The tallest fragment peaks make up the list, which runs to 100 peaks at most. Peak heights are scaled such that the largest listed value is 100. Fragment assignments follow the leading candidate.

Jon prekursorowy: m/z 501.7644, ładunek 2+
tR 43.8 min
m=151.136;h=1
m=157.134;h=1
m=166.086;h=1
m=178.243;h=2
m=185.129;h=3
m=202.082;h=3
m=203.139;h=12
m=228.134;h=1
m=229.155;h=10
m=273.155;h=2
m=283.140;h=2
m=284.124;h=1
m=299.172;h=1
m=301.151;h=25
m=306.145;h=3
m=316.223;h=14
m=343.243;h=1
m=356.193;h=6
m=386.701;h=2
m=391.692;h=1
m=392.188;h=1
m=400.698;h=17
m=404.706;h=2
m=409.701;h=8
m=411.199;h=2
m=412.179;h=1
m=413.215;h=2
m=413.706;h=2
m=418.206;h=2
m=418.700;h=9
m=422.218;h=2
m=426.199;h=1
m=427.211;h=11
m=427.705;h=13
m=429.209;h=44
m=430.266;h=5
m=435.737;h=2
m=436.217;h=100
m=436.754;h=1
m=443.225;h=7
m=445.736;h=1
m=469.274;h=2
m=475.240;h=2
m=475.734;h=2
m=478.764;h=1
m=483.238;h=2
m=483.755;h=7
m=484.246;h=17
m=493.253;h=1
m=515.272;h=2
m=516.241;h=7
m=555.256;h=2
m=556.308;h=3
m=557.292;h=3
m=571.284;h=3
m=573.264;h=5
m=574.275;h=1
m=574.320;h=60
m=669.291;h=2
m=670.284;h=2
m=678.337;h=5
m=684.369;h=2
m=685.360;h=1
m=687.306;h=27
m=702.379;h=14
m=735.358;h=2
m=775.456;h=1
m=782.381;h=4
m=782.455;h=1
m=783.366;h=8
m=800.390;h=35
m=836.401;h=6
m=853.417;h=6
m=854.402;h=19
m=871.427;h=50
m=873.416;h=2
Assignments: y_2 +AL = 203.139; y_3 +L = 316.223; y_4 +N = 430.266; y_6 +SG = 574.320; y_7 +Q = 702.379; b_2 +NS = 202.082; b_3 +V = 301.151; b_4 +Q = 429.209; b_5 +S = 516.241; b_6 +G = 573.264; b_7 +N = 687.306; b_8 +L = 800.390; b_9 +A = 871.427; y_2-H2O = 185.129; y_6-H2O = 556.308; y_6-NH3 = 557.292; y_7-H2O = 684.369; b_3-H2O = 283.140; b_3-NH3 = 284.124; b_4-H2O = 411.199; b_4-NH3 = 412.179; b_6-H2O = 555.256; b_7-H2O = 669.291; b_7-NH3 = 670.284; b_8-H2O = 782.381; b_8-NH3 = 783.366; b_9-H2O = 853.417; b_9-NH3 = 854.402; a_3 = 273.155; precursor-NH3^2 = 493.253; int(VQ) = 228.134; int(NLA) = 299.172; int(GNLA) = 356.193
Ranking:
* NSVQSGNLAL	very strong, 99%
Matched intensity: 59% | Backbone bonds with an ion: 8 of 9 | Taxon: Homo sapiens | Measured neutral mass: 1001.514 Da | Order not shown by the fragments: N1-S2

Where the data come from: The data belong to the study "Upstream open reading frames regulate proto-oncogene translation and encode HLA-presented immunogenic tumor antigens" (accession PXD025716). The sample was obtained from Homo sapiens. Experimental condition: material: CD34-enriched hematopoietic progenitor cells from mobilized blood; clinical group: benign (no hematological malignancy); extract: HLA class I peptides (W6/32 immunoaffinity); method: nano-LC-MS/MS, Orbitrap Fusion Lumos, CID, positive. The peptides under study were measured in the absence of a protease digestion step. The technique used to fragment the peptides was CID.